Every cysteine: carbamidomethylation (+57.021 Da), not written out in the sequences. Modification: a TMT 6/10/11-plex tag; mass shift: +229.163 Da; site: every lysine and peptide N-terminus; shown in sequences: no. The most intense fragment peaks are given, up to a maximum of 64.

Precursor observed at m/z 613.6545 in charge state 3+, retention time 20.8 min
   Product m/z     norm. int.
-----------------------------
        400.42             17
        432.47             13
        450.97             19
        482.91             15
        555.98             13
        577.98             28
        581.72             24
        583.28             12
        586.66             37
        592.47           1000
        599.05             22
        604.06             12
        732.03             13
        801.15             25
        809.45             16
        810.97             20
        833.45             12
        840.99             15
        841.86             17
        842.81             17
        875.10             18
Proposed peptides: {"M(ox)KETPLSNCER": 0.90}
Modifications: oxidation on M1 | Chemical formula: C70[13C]8H133N19[15N]2O25S2 | Monoisotopic mass: 1837.9432 Da | Explained intensity: 0% | Bond coverage: 0 of 10 | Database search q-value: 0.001 | Protein match: Exosome complex component RRP45 (EXOSC9, Q06265) | Position in protein: 1-11 | Protein's organism: Homo sapiens | Neutral mass: 1837.942 Da
Interpreted peaks: none

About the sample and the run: The sample was prepared from Homo sapiens. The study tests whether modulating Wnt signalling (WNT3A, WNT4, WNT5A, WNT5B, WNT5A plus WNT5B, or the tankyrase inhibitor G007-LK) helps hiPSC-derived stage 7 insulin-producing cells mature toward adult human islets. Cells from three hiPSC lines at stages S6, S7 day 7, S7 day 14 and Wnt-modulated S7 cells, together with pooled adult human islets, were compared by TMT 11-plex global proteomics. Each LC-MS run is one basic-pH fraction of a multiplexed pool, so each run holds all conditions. Recorded for this sample: run type: fraction series; material: hiPSC-derived pancreatic endocrine cells and adult pancreatic islets (mixed in TMT pool); extract: basic pH reversed-phase peptide fraction. Protease: trypsin. MS/MS on Orbitrap Fusion, fragmentation by CID. Fragment m/z values are accurate only to about 0.5.